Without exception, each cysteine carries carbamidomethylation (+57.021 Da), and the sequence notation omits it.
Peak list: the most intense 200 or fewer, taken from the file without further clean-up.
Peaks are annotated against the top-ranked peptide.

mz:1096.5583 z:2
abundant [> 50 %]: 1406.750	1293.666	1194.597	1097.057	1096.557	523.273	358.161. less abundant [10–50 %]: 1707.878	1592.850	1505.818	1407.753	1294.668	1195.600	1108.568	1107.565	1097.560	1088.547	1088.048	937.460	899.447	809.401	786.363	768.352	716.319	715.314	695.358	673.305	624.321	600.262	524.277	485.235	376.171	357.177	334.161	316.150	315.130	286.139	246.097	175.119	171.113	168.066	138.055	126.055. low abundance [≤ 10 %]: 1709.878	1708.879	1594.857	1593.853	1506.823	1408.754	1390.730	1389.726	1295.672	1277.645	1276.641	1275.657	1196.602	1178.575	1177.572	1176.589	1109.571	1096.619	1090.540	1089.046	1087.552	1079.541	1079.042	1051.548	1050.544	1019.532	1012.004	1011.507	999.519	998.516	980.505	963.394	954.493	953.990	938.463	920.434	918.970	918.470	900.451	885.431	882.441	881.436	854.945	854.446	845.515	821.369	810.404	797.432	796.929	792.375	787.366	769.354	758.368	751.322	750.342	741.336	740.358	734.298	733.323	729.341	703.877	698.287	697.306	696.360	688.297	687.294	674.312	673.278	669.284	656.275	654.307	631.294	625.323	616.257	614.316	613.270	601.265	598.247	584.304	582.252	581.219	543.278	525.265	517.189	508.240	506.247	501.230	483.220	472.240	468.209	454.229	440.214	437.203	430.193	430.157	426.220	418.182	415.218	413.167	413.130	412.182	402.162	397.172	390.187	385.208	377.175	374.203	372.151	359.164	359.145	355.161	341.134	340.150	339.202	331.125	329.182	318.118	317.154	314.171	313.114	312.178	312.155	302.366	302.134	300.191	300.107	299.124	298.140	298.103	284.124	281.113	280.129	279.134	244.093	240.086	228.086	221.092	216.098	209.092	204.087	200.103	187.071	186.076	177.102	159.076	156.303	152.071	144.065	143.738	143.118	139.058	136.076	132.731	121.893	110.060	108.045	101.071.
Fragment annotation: 175.119: y1 +R, 312.178: y2 +H, 426.220: y3 +N, 523.273: y4 +P, 624.321: y5 +T, 695.358: y6 +A, 809.401: y7 +N, 937.460: y8 +Q, 1050.544: y9 +L, 1107.565: y10 +G, 1194.597: y11 +S, 1293.666: y12 +V, 1406.750: y13 +I, 703.877: y13²⁺, 1505.818: y14 +V, 1592.850: y15 +S, 796.929: y15²⁺, 1707.878: y16 +D, 854.446: y16²⁺, 918.470: y17²⁺ +Q, 953.990: y18²⁺ +A, 1011.507: y19²⁺ +D, 171.113: b2 +GL, 286.139: b3 +D, 357.177: b4 +A, 485.235: b5 +Q, 600.262: b6 +D, 687.294: b7 +S, 786.363: b8 +V, 899.447: b9 +I, 998.516: b10 +V, 506.247: y4-NH3, 792.375: y7-NH3, 920.434: y8-NH3, 1090.540: y10-NH3, 1176.589: y11-H2O, 1177.572: y11-NH3, 1275.657: y12-H2O, 1276.641: y12-NH3, 1389.726: y13-NH3, 468.209: b5-NH3, 582.252: b6-H2O, 669.284: b7-H2O, 768.352: b8-H2O, 881.436: b9-H2O, 980.505: b10-H2O, 143.118: a2, 329.182: a4, 758.368: a8, 1087.552: precursor-H2O²⁺, 1088.048: precursor-NH3²⁺, 1096.557: precursor²⁺, 159.076: DA-CO internal, 187.071: DA internal, 200.103: AQ internal, 216.098: QD-CO internal, 244.093: QD internal, 284.124: DSV-H2O internal, 300.191: SVI internal, 302.134: DSV internal, 313.114: QDS-H2O internal, 315.130: DAQ internal, 331.125: QDS internal, 402.162: AQDS internal, 415.218: DSVI internal, 430.157: DAQD internal, 430.193: QDSV internal, 101.071: immonium Q, 524.277: y4 M+1, 601.265: b6 M+1, 625.323: y5 M+1, 688.297: b7 M+1, 696.360: y6 M+1, 769.354: b8-H2O M+1, 787.366: b8 M+1, 797.432: y15²⁺ M+1, 810.404: y7 M+1, 854.945: y16²⁺ M+1, 882.441: b9-H2O M+1, 900.451: b9 M+1, 918.970: y17²⁺ M+1, 938.463: y8 M+1, 954.493: y18²⁺ M+1, 999.519: b10 M+1, 1012.004: y19²⁺ M+1, 1051.548: y9 M+1, 1088.547: precursor-NH3²⁺ M+1, 1089.046: precursor-NH3²⁺ M+2, 1097.057: precursor²⁺ M+1, 1097.560: precursor²⁺ M+2, 1108.568: y10 M+1, 1109.571: y10 M+2, 1178.575: y11-NH3 M+1, 1195.600: y11 M+1, 1196.602: y11 M+2, 1277.645: y12-NH3 M+1, 1294.668: y12 M+1, 1295.672: y12 M+2, 1390.730: y13-NH3 M+1, 1407.753: y13 M+1, 1408.754: y13 M+2, 1506.823: y14 M+1, 1593.853: y15 M+1, 1594.857: y15 M+2, 1708.879: y16 M+1, 1709.878: y16 M+2
Best hit: GLDAQDSVIVSGLQNATPNHR - firm
Matched intensity: 69% | Protein's organism: Legionella pneumophila | Measured neutral mass: 2191.102 Da

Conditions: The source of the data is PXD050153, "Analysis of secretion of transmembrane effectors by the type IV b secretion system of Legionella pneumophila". Sample from Legionella pneumophila. The digestion used trypsin. How were the spectra acquired? On Q Exactive, using HCD.